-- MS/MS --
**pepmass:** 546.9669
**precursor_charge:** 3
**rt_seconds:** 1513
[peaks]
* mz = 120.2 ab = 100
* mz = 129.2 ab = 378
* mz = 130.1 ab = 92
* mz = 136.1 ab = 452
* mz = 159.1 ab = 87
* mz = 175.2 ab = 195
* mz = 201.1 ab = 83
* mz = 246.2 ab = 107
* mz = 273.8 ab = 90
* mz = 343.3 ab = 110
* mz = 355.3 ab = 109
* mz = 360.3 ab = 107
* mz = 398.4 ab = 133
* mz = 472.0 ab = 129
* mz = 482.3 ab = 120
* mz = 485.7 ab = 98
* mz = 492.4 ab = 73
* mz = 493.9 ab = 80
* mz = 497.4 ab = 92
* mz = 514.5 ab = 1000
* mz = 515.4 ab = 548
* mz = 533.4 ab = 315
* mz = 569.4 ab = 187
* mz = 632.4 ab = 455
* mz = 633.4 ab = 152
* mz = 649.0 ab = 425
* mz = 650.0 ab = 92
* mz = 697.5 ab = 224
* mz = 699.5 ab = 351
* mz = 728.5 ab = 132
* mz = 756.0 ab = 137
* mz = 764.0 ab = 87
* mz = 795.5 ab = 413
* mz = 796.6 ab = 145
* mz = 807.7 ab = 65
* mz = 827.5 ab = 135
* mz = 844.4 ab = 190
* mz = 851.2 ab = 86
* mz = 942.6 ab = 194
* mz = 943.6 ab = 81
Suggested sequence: KLTPEQFYVTREK
How sure: 0.99
Also possible: none in contention
PTMs: none
Calculated monoisotopic mass: 1637.8777 Da
Mass error: +0.7 ppm
Cleavages seen: 8 of 12
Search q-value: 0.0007
Precursor neutral mass: 1637.879 Da
Fragment ions:
- 632.4: y5
- 136.1: immonium Y
- 649.0: y10^2
- 795.5: y6
- 129.2: y1-H2O
- 699.5: y11^2
- 533.4: y4
- 697.5: b6
- 942.6: y7
- 844.4: b7
- 569.4: b5
- 633.4: y5 M+1
- 796.6: y6 M+1
- 756.0: y12^2
- 827.5: b7-NH3
- 398.4: y6^2
- 472.0: y7^2
- 343.3: b3
- 120.2: immonium F
- 943.6: y7 M+1
- 492.4: b12-H2O^3

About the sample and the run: Taxon: Homo sapiens. Experimental condition: strain: MDA-MB-231; material: cell lysate; treatment: plated on fibrillar type I collagen; time: 90 min on collagen; extract: anti-GFP immunoprecipitation (GFP-Trap), on-bead digest. Peptides were generated by digestion with trypsin. The peptide ions were fragmented by HCD; the mass spectrometer was Orbitrap Fusion. MS2 resolution: low (0.5 m/z tolerance).